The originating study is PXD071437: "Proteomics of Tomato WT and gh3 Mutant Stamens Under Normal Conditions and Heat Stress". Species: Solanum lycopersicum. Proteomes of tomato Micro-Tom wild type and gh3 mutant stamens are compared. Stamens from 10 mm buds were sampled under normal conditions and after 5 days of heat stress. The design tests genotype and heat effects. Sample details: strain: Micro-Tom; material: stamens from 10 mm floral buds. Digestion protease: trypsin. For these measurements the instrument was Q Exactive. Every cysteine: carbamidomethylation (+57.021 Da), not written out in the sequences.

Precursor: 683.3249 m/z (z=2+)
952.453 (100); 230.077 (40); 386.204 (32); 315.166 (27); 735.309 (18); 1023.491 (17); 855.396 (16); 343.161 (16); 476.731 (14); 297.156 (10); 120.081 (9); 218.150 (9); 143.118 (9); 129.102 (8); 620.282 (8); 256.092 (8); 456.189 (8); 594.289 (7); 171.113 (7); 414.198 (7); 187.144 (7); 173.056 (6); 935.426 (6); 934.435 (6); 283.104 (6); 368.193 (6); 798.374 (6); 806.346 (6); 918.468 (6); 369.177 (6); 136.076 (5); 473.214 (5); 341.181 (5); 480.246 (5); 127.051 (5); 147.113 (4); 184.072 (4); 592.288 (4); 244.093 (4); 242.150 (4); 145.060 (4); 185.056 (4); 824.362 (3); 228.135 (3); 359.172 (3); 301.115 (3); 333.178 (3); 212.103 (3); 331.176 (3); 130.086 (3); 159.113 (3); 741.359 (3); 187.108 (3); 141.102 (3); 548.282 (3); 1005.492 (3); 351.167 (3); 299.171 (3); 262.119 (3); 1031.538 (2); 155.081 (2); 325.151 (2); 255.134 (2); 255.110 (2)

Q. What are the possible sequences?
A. N(+0.98)GGLAPGGFNFDAK 0.98

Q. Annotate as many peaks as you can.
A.
immonium F: 120.08
y1-H2O: 129.10
y1-NH3: 130.09
int(GL-CO): 143.12
a2: 145.06
y1: 147.11
int(PG): 155.08
int(GL): 171.11
b2: 173.06
int(PGG): 212.10
y2: 218.15
int(GGL): 228.14
b3: 230.08
int(GLA): 242.15
int(FN): 262.12
int(GGLA): 299.17
y3-H2O: 315.17
b4-H2O: 325.15
y3: 333.18
b4: 343.16
int(PGGF): 359.17
a5: 386.20
b5: 414.20
int(PGGFN): 473.21
y9^2: 476.73
y4: 480.25
y5: 594.29
int(PGGFNF): 620.28
y6: 741.36
y7: 798.37
y8: 855.40
y9-H2O: 934.44
y9-NH3: 935.43
y9: 952.45
y10: 1023.49

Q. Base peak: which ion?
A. Ion: y9. m/z: 952.453. Corresponds to the last 9 residues (PGGFNFDAK), charge 1+.

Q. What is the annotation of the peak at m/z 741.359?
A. At m/z 741.359: y6, corresponding to the last 6 residues (FNFDAK), charge 1+.

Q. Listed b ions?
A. b2, b3, b4 and b5.

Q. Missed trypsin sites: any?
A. Missed cleavages: none.